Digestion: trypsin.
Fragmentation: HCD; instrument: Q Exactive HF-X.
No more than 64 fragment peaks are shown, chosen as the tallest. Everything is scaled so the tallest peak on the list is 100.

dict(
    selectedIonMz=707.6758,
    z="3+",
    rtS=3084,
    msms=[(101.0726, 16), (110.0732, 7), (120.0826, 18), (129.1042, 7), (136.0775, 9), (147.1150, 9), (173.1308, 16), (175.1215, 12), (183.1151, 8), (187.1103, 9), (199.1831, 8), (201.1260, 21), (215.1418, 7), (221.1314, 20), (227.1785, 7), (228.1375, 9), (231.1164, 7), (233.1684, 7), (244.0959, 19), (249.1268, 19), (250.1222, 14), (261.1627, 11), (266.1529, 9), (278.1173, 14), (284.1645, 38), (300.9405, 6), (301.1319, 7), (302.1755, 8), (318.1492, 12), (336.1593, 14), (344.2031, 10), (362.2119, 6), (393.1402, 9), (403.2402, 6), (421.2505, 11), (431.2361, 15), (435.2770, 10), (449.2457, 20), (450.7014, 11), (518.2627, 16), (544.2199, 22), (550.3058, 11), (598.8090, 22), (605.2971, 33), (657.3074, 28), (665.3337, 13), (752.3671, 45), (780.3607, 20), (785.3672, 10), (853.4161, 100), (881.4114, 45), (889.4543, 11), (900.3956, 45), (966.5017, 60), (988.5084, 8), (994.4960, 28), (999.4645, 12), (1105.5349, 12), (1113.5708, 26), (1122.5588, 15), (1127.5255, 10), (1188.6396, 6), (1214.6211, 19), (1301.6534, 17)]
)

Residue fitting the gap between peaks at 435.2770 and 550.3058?
A gap of 115.0288 fits aspartate (D), residue mass 115.0269.

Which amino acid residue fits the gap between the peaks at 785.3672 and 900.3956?
Here the gap is 115.0284, a match for aspartate (D) with its residue mass of 115.0269.

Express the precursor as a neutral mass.
Applying (m/z − 1.00728) × 3 yields 2120.006 Da.

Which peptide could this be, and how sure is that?
HYNEIQDVQLTDDDFLR, confident, 99%

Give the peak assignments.
881.4114 y_7, 900.3956 b_7, 994.4960 y_8, 657.3074 b_5, 544.2199 b_4, 780.3607 y_6, 120.0826 imm(F), 101.0726 imm(Q), 1122.5588 y_9, 665.3337 y_5, 1105.5349 y_9-NH3, 999.4645 b_8, 175.1215 y_1, 550.3058 y_4, 450.7014 b_7++, 435.2770 y_3, 1127.5255 b_9, 785.3672 b_6, 136.0775 imm(Y), 301.1319 b_2, 110.0732 imm(H)

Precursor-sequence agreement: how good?
The calculated m/z equals 707.6676; accordingly, the error equals +11.5 ppm.